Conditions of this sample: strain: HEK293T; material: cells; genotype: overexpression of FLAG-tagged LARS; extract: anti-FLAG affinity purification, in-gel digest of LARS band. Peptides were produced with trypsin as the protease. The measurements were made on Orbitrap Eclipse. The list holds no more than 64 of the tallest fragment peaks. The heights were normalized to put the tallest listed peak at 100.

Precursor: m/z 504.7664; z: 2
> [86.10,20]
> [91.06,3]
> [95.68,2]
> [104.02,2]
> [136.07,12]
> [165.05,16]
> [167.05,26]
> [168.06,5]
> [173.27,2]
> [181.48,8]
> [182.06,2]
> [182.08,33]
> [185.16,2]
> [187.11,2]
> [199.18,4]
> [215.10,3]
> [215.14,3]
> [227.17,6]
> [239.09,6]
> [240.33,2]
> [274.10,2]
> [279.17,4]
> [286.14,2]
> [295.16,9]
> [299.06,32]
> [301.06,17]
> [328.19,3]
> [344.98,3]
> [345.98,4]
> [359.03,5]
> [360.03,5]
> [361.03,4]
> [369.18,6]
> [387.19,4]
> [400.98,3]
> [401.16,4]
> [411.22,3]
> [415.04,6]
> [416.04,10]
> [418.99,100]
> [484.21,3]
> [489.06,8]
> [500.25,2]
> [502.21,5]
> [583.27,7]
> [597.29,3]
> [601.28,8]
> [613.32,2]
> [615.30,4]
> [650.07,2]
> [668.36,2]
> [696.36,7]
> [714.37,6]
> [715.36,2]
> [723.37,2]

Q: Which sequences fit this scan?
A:
* VDIGDTIIY	0.99

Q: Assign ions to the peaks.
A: imm. L/I at 86.10, imm. Y at 136.07, y1 at 182.08, a2 at 187.11, b2 at 215.10, internal GDT at 274.10, internal DIG at 286.14, y2 at 295.16, b3 at 328.19, internal IGDT at 387.19, internal DIGD at 401.16, b6-H2O at 583.27, b6 at 601.28, b7-H2O at 696.36, b7 at 714.37

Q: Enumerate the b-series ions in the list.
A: b2, b3, b6 and b7.